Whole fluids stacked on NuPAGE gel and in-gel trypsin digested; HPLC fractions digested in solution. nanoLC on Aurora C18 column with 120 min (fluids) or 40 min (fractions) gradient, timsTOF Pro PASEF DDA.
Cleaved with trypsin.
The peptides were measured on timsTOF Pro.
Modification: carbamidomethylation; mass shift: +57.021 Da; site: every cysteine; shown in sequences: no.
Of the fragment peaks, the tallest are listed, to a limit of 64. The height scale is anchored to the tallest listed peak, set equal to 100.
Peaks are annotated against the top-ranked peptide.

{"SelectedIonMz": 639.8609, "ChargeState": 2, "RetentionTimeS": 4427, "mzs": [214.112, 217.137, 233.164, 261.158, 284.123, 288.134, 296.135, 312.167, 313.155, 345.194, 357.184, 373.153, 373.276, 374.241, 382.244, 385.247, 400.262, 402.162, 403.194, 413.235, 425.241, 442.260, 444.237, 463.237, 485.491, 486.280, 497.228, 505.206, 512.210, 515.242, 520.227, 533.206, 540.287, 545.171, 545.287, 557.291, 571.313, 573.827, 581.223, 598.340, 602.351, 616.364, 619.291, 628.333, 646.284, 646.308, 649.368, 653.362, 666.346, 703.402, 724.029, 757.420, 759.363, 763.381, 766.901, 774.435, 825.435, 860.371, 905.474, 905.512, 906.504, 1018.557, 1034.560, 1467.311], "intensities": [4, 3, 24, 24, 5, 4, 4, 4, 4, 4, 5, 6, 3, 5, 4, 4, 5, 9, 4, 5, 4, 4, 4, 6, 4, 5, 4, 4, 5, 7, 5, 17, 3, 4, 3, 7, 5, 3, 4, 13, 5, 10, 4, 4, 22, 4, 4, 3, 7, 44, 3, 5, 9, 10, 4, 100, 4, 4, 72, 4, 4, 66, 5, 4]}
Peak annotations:
m/z 233.164: a2+
m/z 261.158: b2+
m/z 373.276: y3+
m/z 374.241: b3+
m/z 402.162: int. ASQD
m/z 444.237: y8-H2O++
m/z 463.237: int. FLMA
m/z 616.364: y5+
m/z 703.402: y6+
m/z 757.420: y7-NH3+
m/z 774.435: y7+
m/z 905.474: y8+
m/z 1018.557: y9+
Proposed sequence: LFLMASQDIIK [confident, 99%]
Mods: none
Explained intensity: 58%
Backbone bonds with an ion: 6 of 10
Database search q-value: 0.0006
Order not fixed by the main ion series: L1-F2, Q7-D8, I9-K11